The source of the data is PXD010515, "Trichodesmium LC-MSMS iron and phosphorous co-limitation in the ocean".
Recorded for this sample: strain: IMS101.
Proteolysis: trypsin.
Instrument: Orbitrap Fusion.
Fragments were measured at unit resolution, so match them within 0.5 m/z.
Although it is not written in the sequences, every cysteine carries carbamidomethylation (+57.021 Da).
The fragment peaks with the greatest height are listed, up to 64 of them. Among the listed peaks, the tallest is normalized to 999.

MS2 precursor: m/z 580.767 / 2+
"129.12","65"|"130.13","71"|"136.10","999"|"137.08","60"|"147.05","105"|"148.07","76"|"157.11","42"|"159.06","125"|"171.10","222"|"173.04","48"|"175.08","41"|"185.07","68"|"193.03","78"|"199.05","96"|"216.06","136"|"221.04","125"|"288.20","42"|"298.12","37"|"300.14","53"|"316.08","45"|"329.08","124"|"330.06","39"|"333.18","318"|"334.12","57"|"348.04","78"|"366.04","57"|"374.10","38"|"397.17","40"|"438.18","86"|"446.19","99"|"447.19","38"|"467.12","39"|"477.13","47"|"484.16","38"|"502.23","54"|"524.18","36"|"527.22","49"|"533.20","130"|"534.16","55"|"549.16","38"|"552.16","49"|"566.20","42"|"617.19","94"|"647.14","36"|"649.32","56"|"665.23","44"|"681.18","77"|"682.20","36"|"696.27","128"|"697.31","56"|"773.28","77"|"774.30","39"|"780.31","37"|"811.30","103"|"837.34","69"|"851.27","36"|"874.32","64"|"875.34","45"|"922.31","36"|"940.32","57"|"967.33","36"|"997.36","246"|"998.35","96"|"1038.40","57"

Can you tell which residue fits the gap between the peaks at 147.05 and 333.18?
That is a gap of 186.13, so it matches tryptophan (W) (residue mass 186.08).

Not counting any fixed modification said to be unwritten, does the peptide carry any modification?
No modifications to list.

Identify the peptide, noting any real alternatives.
YGEDYSLWK
Estimated confidence: 0.99

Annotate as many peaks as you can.
333.18	y(2)+
997.36	y(8)+
533.20	y(4)+
696.27	y(5)+
221.04	b(2)+
159.06	imm W
147.05	y(1)+
811.30	y(6)+
446.19	y(3)+
998.35	y(8)+ isotope
193.03	a(2)+
940.32	y(7)+
534.16	y(4)+ isotope
316.08	y(2)-NH3+
922.31	y(7)-H2O+

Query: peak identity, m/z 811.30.
The ion at m/z 811.30 is y(6)+, corresponding to the last 6 residues (DYSLWK), charge 1+.

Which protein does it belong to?
Phosphoglycerate mutase (Tery_2181, Q113B2), residues 104 to 112.

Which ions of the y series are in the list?
y1, y2, y3, y4, y5, y6, y7 and y8.

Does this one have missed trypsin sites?
No, none.